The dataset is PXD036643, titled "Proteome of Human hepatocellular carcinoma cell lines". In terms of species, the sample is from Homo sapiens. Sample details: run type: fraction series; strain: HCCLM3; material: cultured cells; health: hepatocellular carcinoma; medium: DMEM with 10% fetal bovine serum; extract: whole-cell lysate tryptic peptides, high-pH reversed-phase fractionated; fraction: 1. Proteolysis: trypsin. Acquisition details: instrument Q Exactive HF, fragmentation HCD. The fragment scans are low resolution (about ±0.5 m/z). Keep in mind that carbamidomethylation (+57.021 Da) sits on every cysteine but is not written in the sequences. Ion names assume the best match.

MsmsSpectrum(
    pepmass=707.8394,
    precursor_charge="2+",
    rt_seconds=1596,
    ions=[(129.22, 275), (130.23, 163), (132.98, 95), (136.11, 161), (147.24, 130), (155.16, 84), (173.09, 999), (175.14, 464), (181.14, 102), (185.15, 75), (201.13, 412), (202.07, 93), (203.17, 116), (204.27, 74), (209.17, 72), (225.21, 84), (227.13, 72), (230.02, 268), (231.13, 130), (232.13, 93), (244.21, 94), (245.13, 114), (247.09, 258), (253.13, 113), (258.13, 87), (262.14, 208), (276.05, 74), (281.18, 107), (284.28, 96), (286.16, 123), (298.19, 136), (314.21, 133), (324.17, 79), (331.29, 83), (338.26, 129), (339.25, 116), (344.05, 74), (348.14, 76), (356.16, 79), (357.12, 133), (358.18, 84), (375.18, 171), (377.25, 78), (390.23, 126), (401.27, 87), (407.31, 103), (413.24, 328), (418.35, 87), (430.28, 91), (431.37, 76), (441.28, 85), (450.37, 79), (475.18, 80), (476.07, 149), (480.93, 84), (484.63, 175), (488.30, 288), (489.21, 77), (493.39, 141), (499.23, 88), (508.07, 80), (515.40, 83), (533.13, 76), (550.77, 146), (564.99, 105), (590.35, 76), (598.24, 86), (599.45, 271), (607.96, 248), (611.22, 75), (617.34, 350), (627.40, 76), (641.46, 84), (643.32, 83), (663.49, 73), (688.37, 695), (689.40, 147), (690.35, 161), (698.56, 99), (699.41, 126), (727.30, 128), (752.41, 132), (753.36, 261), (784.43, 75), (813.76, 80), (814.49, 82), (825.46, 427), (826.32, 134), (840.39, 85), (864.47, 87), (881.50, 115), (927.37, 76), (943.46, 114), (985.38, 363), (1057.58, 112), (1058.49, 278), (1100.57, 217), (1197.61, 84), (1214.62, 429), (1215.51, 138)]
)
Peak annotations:
mz,ion
173.09,a2
688.37,y6
175.14,y1
1214.62,y10
825.46,y7
201.13,b2
985.38,y8
617.34,y5
413.24,y7++ or b4-NH3
488.30,y4
607.96,y10++
1100.57,y9
262.14,y2
375.18,y3
689.40,y6 13C
550.77,y9++
493.39,y8++
1215.51,y10 13C
298.19,b3-NH3
826.32,y7 13C
727.30,b6
245.13,y2-NH3
430.28,b4
489.21,y4 13C
927.37,b8
590.35,b5
Suggested sequence: TVNDCHAEIISR
Match confidence: 0.99
Other contenders: -
Molecular formula: C57H95N19O21S; Calculated monoisotopic mass: 1413.6671 Da; Error: -2.0 ppm; Neutral mass: 1413.664 Da; Termini: one end was not made by the enzyme; Order not fixed by the main ion series: T1-V2